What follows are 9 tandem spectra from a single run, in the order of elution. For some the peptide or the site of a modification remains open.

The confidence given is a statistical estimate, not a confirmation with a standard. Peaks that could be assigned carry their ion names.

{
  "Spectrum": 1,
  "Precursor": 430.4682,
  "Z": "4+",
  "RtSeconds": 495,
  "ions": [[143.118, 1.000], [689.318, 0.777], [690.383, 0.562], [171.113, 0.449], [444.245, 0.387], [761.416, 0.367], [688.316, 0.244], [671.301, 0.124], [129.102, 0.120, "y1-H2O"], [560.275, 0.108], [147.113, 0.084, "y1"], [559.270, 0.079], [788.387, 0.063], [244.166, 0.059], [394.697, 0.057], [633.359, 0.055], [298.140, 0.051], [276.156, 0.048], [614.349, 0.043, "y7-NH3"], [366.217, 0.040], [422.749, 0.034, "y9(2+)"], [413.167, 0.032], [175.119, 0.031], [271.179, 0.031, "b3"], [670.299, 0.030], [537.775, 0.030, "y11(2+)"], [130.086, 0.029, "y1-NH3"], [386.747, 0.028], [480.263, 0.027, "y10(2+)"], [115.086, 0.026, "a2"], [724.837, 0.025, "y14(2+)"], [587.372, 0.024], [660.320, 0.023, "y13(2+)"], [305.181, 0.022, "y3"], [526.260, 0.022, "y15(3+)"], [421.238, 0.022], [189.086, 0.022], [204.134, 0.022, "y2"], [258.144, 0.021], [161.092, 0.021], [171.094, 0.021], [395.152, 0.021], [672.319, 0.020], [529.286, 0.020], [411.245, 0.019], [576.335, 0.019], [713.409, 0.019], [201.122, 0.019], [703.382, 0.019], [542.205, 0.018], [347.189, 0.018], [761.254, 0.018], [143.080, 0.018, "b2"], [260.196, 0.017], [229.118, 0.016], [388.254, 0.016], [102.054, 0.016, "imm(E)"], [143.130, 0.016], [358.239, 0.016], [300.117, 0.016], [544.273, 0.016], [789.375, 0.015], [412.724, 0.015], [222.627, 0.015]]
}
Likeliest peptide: AAKEAC[Propionamide]DDGRGVAVTGK
Confidence: 40%
Neutral mass: 1717.844 Da

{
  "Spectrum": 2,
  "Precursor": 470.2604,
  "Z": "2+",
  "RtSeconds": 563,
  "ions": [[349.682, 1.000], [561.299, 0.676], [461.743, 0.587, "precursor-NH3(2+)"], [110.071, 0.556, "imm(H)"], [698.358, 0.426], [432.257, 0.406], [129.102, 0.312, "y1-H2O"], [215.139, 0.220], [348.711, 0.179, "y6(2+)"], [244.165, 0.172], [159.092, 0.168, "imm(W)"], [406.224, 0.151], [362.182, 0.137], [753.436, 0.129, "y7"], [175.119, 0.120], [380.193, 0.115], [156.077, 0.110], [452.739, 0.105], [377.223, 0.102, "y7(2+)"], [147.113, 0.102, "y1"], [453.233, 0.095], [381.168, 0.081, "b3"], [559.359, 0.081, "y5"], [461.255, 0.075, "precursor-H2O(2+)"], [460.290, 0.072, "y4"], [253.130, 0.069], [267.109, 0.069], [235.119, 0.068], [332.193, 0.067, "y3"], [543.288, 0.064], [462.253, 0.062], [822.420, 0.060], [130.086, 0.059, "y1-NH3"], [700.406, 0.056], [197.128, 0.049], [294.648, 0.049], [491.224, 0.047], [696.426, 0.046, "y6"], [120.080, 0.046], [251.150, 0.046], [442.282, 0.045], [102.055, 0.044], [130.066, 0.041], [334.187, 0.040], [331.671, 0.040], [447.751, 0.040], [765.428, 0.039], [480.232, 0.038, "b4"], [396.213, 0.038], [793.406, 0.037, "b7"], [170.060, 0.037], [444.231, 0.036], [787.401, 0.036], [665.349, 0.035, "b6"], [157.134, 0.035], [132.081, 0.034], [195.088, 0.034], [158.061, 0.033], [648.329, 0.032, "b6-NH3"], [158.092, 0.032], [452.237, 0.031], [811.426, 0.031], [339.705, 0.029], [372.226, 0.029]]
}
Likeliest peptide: WGHVKGQK
Confidence: 99%
Precursor error: -2.5 ppm | Species: Akkermansia muciniphila | Neutral mass: 938.506 Da | Stretches of unproven order: none

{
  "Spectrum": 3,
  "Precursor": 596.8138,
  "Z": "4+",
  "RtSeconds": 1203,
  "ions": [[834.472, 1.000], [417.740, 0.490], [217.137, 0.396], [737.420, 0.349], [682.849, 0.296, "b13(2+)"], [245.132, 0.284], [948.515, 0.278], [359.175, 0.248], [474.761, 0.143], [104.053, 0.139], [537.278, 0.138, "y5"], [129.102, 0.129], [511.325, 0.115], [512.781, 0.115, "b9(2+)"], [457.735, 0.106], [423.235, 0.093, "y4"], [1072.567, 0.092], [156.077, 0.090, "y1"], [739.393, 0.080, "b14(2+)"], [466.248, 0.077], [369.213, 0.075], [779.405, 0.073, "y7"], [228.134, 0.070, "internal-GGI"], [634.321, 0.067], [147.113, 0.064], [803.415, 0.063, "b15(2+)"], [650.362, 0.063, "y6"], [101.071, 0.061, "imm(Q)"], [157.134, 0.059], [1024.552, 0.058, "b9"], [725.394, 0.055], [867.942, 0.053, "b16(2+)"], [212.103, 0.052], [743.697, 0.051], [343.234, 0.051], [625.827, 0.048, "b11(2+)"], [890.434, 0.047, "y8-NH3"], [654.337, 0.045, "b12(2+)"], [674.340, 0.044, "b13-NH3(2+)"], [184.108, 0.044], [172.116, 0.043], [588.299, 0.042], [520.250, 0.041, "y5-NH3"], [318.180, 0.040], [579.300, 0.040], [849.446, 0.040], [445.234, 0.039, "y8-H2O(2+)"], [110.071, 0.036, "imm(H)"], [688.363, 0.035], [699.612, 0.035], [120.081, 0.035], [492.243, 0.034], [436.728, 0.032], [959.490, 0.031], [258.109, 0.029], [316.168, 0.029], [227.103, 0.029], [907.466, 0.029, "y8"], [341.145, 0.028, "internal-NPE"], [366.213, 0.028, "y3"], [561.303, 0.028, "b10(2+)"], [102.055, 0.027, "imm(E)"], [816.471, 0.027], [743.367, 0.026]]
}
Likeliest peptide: KAVRPTEQNPEGGIQEINGPIH
Confidence: 99%
Precursor error: +0.7 ppm | Species: Akkermansia muciniphila | Neutral mass: 2383.226 Da | Stretches of unproven order: K1-N9, P20-I21

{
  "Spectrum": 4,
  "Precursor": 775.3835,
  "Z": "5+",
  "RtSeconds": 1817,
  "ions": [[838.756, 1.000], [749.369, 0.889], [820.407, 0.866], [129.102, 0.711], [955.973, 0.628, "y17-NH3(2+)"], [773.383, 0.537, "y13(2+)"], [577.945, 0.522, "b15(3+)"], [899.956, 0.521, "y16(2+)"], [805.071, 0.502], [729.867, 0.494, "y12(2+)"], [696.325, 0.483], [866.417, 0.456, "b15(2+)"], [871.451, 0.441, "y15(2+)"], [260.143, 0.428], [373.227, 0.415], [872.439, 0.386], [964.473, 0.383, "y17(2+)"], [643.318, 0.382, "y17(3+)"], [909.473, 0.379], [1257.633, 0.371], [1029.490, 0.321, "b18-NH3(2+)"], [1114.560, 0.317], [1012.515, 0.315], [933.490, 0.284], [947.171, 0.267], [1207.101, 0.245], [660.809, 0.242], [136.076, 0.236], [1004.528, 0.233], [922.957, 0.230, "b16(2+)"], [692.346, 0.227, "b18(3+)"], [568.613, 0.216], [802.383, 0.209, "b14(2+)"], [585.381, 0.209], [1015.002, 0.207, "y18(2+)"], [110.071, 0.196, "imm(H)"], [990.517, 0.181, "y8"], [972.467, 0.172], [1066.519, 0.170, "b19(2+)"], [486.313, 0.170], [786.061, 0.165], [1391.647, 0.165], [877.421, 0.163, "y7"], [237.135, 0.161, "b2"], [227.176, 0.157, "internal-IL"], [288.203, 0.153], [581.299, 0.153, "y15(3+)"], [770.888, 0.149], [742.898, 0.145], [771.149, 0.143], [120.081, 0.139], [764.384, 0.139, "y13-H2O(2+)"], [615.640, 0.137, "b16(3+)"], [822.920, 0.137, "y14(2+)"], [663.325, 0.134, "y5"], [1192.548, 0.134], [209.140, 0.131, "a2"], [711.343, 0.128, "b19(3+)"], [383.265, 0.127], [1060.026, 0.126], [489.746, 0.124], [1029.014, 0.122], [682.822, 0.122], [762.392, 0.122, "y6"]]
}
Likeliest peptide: HVIVHEDDHVHLGDQLTEGPVSPEEILDVC[Propionamide]GKER
Confidence: 35%
Neutral mass: 3871.881 Da

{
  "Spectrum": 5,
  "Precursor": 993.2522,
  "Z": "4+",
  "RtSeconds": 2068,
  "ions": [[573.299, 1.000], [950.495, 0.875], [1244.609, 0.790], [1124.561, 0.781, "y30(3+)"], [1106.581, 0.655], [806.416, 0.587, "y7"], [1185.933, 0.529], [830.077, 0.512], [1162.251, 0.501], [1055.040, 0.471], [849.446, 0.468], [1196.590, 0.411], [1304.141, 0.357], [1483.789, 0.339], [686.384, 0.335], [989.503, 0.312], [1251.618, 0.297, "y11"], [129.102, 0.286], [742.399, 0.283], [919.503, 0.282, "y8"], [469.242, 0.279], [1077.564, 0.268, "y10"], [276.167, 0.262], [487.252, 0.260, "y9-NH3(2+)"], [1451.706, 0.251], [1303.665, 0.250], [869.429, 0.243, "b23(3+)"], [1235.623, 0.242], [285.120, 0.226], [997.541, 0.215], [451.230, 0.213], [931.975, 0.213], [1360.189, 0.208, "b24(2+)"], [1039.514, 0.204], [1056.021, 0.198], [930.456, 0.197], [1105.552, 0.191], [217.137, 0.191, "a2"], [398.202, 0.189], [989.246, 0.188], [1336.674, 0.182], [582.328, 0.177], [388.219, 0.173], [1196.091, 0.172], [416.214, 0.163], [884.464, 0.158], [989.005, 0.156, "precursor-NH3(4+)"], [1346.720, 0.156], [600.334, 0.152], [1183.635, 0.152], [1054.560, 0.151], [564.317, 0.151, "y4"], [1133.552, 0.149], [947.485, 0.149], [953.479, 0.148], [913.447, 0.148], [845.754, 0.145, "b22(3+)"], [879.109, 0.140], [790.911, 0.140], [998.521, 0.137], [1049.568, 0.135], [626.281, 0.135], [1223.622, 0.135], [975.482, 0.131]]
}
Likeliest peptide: MLPEKTENRPVYVIGHQNPDTDAIC[Propionamide]SAIGNAEFLR
Confidence: 40%
Neutral mass: 3968.980 Da

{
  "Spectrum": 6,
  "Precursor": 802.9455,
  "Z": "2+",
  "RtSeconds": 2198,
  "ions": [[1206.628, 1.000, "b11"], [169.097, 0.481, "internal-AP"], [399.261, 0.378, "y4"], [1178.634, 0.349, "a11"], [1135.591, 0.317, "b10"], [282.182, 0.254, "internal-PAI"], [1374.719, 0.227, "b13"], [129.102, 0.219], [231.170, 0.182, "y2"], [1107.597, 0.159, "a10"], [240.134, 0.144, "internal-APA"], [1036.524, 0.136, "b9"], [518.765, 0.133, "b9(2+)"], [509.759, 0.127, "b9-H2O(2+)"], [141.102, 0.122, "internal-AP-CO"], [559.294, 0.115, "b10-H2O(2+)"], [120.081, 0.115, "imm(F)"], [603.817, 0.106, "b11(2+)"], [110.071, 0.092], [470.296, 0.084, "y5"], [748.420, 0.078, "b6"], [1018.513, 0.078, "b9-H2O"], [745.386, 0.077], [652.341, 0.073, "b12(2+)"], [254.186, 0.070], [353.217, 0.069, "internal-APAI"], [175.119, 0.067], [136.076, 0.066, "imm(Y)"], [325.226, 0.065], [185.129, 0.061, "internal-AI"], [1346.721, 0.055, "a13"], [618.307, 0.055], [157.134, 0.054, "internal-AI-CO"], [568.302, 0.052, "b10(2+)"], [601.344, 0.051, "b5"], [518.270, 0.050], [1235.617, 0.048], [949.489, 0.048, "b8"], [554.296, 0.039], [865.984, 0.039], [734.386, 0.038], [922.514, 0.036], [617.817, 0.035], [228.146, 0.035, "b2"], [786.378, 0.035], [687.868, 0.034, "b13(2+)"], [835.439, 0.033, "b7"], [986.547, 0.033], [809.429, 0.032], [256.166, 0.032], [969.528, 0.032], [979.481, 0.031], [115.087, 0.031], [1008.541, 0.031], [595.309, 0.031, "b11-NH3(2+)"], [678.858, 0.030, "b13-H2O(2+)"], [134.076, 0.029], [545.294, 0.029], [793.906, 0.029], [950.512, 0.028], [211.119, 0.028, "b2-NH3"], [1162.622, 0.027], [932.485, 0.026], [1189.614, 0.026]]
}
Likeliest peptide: ARPYLFSNSVAPAIV
Confidence: 99%
Precursor error: +2.6 ppm | Species: Akkermansia muciniphila | Neutral mass: 1603.876 Da | Stretches of unproven order: A1-R2, P3-L5, I14-V15

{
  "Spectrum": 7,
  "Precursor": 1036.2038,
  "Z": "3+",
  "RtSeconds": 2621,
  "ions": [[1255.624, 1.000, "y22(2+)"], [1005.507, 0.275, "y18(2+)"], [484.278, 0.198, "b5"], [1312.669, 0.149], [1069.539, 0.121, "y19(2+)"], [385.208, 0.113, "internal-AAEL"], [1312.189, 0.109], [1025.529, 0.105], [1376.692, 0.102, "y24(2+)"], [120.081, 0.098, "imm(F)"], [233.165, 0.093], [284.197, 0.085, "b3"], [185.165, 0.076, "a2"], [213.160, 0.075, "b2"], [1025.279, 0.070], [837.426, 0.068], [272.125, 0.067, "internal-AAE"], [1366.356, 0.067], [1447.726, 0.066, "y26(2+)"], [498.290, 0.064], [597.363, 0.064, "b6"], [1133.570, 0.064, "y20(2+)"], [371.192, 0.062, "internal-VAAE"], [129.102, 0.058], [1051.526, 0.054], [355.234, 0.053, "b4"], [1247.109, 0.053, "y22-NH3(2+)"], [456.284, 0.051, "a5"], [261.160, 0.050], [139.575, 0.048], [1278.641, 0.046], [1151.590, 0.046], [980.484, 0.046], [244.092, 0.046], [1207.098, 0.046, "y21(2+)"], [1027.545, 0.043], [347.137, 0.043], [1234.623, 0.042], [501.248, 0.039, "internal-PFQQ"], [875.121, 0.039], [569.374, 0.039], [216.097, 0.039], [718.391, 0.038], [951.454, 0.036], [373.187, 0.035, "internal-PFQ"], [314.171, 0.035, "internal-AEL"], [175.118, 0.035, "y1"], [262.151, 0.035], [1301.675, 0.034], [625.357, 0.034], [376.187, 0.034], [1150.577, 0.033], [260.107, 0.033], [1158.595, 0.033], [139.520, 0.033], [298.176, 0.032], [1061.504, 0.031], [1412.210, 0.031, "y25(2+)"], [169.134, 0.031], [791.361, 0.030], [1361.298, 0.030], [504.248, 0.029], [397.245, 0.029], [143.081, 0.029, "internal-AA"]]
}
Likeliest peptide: IVAAELPFQQPSSLAGFAGC[Propionamide]RLTPGWYR
Confidence: 30%
Neutral mass: 3105.590 Da

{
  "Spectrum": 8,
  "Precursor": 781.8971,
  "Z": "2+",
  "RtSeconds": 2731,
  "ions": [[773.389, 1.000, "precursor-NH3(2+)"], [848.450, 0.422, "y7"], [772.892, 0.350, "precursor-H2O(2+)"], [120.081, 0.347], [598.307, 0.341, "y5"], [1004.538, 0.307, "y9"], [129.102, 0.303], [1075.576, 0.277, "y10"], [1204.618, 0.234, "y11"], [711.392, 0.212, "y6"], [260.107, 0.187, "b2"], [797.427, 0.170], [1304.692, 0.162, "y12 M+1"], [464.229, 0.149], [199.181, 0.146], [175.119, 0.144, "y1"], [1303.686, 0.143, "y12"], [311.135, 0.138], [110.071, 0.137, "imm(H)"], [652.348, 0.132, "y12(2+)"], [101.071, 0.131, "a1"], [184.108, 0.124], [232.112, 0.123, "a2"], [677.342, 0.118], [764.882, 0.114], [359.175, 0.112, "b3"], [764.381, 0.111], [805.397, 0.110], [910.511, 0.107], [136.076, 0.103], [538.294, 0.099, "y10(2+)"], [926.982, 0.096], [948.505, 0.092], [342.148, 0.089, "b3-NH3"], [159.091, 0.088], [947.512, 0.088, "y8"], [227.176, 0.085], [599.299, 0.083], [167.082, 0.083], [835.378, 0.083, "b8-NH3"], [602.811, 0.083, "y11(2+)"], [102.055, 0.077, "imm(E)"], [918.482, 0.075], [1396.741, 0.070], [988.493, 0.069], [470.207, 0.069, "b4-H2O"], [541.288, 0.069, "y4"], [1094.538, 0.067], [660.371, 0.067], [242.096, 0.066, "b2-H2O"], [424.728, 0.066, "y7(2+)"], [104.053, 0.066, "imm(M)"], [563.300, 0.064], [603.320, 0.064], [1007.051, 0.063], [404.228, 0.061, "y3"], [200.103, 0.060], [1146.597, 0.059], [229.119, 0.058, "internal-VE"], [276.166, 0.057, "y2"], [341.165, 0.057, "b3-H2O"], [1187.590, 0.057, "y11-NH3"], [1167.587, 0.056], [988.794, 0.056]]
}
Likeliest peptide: QMVEAGVHLGHQTR
Confidence: 99%
Precursor error: +0.8 ppm | Species: Akkermansia muciniphila | Neutral mass: 1561.780 Da | Stretches of unproven order: Q1-M2

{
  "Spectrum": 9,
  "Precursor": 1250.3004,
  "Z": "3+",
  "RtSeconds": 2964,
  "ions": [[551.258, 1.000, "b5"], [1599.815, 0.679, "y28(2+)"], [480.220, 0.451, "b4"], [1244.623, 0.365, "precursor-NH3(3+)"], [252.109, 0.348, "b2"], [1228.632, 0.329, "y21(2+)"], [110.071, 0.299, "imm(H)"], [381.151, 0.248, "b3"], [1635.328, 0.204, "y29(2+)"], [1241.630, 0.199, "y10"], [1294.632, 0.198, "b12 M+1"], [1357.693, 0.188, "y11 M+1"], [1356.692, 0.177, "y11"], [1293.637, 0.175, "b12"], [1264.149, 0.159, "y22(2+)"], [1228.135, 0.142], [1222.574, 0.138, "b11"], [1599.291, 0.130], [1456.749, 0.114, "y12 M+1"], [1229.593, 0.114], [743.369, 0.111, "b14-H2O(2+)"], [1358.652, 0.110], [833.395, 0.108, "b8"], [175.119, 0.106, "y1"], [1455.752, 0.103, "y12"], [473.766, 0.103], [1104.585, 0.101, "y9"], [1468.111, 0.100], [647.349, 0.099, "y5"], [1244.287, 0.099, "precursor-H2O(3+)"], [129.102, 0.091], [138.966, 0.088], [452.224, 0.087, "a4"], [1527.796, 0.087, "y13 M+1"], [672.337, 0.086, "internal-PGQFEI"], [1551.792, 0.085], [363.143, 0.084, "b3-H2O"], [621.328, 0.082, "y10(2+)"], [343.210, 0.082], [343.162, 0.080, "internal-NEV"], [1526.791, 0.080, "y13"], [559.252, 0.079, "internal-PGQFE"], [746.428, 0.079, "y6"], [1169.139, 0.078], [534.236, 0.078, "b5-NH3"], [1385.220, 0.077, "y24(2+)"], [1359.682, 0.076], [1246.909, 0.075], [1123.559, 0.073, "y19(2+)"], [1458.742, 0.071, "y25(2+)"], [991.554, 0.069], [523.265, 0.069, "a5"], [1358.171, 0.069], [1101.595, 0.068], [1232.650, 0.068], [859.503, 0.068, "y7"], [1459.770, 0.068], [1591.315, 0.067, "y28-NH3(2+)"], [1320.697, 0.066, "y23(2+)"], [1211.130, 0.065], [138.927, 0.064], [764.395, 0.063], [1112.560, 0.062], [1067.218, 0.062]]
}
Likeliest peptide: HNEVAPGQFEIAPIFESQN[Deamidated]LAVDHNMLVMEVLR
Confidence: 45%
Other contenders: HNEVAPGQFEIAPIFESQ[Deamidated]NLAVDHNMLVMEVLR (40%)
These differ only in where the modification sits.
Species: Akkermansia muciniphila | Neutral mass: 3747.879 Da

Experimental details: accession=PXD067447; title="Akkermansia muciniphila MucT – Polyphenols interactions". Sample from Akkermansia muciniphila ATCC BAA-835. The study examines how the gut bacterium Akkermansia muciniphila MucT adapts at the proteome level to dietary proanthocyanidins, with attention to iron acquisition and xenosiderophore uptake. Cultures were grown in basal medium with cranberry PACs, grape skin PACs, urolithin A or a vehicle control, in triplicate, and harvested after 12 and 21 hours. The sample: strain: MucT (ATCC BAA-835); material: cells; medium: basal medium; treatment: vehicle control; time: 12 h. For digestion, trypsin was used. Recorded with HCD fragmentation (instrument: Orbitrap Exploris 480).